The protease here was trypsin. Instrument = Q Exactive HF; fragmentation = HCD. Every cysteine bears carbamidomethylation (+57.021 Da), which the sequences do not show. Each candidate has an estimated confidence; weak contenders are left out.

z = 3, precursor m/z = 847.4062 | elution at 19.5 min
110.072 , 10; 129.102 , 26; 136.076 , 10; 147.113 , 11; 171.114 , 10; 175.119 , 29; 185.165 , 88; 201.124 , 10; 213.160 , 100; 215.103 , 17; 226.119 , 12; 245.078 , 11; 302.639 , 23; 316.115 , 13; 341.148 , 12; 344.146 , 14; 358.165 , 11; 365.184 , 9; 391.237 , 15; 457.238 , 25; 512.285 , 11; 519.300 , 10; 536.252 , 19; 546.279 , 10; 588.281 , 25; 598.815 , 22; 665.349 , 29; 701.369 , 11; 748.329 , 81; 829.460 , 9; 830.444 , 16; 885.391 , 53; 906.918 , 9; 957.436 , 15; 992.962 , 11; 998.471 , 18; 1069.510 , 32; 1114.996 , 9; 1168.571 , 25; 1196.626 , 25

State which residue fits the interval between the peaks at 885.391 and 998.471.
The separation is 113.080, consistent with leucine or isoleucine (L/I) at residue mass 113.084.

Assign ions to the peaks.
H immonium (110.072) | internal VA (171.114) | y1 (175.119) | a2 (185.165) | b2 (213.160) | internal VD (215.103) | internal DE (245.078) | internal DEA (316.115) | internal VDE (344.146) | y4 (536.252) | y6 (748.329) | y7 (885.391) | y16++ (906.918) | y18++ (992.962) | y8 (998.471) | y9 (1069.510) | y20++ (1114.996) | y10 (1168.571)

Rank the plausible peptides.
1. LVVDEATNDDNSVVALHPDTMER - 0.99

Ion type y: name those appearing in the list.
y1, y4, y6, y7, y8, y9, y10, y16, y18 and y20.

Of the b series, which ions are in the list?
b2.

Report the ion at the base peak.
m/z 213.160: b2, the first 2 residues (LV), charge 1+.

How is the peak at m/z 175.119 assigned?
The ion at m/z 175.119 is y1, corresponding to the last residue (R), charge 1+.